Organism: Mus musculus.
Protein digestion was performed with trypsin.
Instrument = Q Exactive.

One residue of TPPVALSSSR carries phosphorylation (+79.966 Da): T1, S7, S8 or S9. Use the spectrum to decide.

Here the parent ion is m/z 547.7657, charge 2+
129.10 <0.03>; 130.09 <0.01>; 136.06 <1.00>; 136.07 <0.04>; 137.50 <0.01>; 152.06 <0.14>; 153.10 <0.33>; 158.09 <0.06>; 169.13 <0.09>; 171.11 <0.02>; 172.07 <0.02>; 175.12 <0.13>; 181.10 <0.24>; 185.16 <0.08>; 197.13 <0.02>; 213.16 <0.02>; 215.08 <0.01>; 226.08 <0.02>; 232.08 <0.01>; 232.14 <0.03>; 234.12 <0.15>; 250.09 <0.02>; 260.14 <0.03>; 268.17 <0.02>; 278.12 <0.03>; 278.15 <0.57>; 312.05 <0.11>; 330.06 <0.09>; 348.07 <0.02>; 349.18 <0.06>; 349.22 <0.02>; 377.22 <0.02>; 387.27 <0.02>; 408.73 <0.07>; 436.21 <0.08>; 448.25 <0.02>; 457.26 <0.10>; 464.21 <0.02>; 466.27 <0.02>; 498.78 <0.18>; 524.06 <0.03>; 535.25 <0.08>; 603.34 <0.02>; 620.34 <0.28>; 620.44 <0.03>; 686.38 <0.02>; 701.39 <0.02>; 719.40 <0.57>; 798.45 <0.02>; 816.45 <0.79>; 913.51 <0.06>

The observation of y6 at 620.34, y7 at 719.40 and y8 at 816.45 is consistent with T1 and inconsistent with S7. y6 at 620.34, y7 at 719.40 and y8 at 816.45 can be matched with the modification on T1, but not with it on S8. Agreement with y6 at 620.34, y7 at 719.40 and y8 at 816.45 is found for T1 but not for S9. T1 is the site: T(+79.97)PPVALSSSR.

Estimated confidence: 0.99
Annotation: 816.45 y8, 278.15 b3-H3PO4, 719.40 y7, 620.34 y6, 181.10 b2-H3PO4, 498.78 parent-H3PO4++, 175.12 y1, 457.26 y9++, 169.13 PV-CO internal, 436.21 y4, 408.73 y8++, 913.51 y9, 158.09 y1-NH3, 349.18 y3, 377.22 b4-H3PO4, 701.39 y7-H2O, 197.13 PV internal, 268.17 PVA internal, 448.25 b5-H3PO4, 798.45 y8-H2O, 171.11 VA internal